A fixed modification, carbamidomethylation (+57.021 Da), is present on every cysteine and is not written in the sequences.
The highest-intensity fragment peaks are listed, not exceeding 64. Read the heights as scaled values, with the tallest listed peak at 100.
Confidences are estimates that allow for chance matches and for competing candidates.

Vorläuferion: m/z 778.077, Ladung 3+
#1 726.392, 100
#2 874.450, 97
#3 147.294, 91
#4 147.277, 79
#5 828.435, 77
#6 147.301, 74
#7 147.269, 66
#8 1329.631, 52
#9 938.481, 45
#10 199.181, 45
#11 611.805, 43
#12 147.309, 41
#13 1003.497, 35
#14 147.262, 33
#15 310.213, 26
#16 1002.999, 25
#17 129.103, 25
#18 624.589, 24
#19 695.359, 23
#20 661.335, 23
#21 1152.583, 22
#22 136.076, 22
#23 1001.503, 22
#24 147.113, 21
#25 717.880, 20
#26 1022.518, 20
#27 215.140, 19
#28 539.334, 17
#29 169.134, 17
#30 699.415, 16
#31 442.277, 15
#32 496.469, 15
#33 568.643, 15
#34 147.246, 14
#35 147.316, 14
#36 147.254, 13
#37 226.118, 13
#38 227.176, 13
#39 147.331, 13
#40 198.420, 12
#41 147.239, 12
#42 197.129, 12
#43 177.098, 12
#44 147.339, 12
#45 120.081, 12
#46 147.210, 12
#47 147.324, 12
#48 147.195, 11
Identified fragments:
| m/z | ion |
|---|---|
| 197.129 | b2-18 |
| 215.140 | b2 |
| 226.118 | PGA internal |
| 310.213 | b3-18 |
| 611.805 | y13^2 |
| 661.335 | y14^2 |
| 717.880 | y15^2 |
| 828.435 | y9 |
| 874.450 | y18^2 |
| 938.481 | y19^2 |
| 1002.999 | y20^2 |
| 1003.497 | y20^2 M+1 |
| 1022.518 | y11 |
Peptide call: LTLEQGQQLVAEGHPGASQAAAR, probability 0.90
Formula: C98H162N32O34
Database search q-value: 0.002
Observed mass: 2331.209 Da

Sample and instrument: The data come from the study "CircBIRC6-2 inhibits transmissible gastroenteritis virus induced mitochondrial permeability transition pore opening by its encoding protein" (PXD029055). The sample comes from Sus scrofa domesticus. Conditions of this sample: strain: IPEC-J2; material: cells; genotype: overexpression of Flag-BIRC6-236aa; treatment: TGEV infection; dose: 1 MOI; time: 12 h after infection; extract: anti-Flag immunoprecipitate. Digestion: trypsin. Instrument: Orbitrap Fusion Lumos, HCD.